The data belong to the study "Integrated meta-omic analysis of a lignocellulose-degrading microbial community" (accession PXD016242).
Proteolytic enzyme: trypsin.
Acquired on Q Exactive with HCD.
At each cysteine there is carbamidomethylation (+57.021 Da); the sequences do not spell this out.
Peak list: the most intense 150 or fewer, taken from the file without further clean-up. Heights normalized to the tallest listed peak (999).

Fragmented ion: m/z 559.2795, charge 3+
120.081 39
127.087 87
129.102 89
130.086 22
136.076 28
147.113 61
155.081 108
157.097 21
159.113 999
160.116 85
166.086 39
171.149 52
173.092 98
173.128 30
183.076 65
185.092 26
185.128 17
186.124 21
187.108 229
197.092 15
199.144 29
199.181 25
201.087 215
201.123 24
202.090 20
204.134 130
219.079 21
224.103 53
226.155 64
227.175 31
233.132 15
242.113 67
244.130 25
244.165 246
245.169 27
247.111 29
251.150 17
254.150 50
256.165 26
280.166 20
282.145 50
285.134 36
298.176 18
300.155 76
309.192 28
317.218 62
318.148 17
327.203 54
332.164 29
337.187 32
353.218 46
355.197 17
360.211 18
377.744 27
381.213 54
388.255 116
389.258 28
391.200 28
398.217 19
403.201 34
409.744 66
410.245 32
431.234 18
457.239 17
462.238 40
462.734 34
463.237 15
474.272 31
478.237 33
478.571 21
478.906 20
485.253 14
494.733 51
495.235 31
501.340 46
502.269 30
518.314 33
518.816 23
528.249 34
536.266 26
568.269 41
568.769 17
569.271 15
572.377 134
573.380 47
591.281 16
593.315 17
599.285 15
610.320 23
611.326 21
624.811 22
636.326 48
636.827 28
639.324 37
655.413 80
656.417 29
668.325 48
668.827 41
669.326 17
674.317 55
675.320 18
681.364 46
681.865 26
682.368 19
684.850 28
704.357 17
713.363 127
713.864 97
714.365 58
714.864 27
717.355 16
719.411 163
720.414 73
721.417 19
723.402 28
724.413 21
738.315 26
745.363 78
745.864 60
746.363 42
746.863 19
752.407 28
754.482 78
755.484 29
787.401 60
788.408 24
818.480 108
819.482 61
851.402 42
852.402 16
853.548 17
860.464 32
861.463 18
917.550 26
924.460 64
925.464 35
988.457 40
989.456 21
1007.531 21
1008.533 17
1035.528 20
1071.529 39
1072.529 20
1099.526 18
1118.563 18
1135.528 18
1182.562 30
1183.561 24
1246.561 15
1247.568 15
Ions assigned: y1 +K 147.11 | y2 +P 244.17 | y3 +M(ox) 391.20 | y4 +A 462.24 | y5 +E 591.28 | y6 +M(ox) 738.32 | y7 +L 851.40 | y8 +H 988.46 | y8++ 494.73 | y9 +F 1135.53 | y9++ 568.27 | y10++ +L 624.81 | y11++ +S 668.33 | y12+++ +P 478.24 | y13++ +G 745.36 | b2 +SV 187.11 | b3 +G 244.13 | y1-H2O 129.10 | y1-NH3 130.09 | y2-H2O 226.16 | y3-CH4SO 327.20 | y6-CH4SO 674.32 | y7-CH4SO 787.40 | y8-CH4SO 924.46 | y8-CH4SO++ 462.73 | y9-CH4SO 1071.53 | y9-CH4SO++ 536.27 | y11-CH4SO++ 636.33 | y13-CH4SO++ 713.36 | a2 159.11 | GPS-H2O internal 224.10 | GPS internal 242.11 | VGP internal 254.15 | PSL-H2O internal 280.17 | PSL internal 298.18 | GPSL internal 355.20 | LFH internal 398.22 | SLFH internal 485.25 | immonium F 120.08 | a2 M+1 160.12 | y2 M+1 245.17 | y8-CH4SO++ M+1 463.24 | y12+++ M+1 478.57 | y12+++ M+2 478.91 | y8++ M+1 495.24 | y9++ M+1 568.77 | y9++ M+2 569.27 | y11-CH4SO++ M+1 636.83 | y11++ M+1 668.83 | y11++ M+2 669.33 | y6-CH4SO M+1 675.32 | y13-CH4SO++ M+1 713.86 | y13-CH4SO++ M+2 714.37 | y13-CH4SO++ M+3 714.86 | y13++ M+1 745.86 | y13++ M+2 746.36 | y13++ M+3 746.86 | y7-CH4SO M+1 788.41 | y7 M+1 852.40 | y8-CH4SO M+1 925.46 | y8 M+1 989.46 | y9-CH4SO M+1 1072.53
Candidate peptides:
  SVGPSLFHLM(ox)EAM(ox)PK, 99%
Modified residues: oxidation on M10 and oxidation on M13
Precursor mass error: +3.4 ppm
Matched intensity: 51%
Protein match: Glutamate--tRNA ligase (gltX, B5Y7R0)
Taxon: Coprothermobacter proteolyticus
Observed mass: 1674.817 Da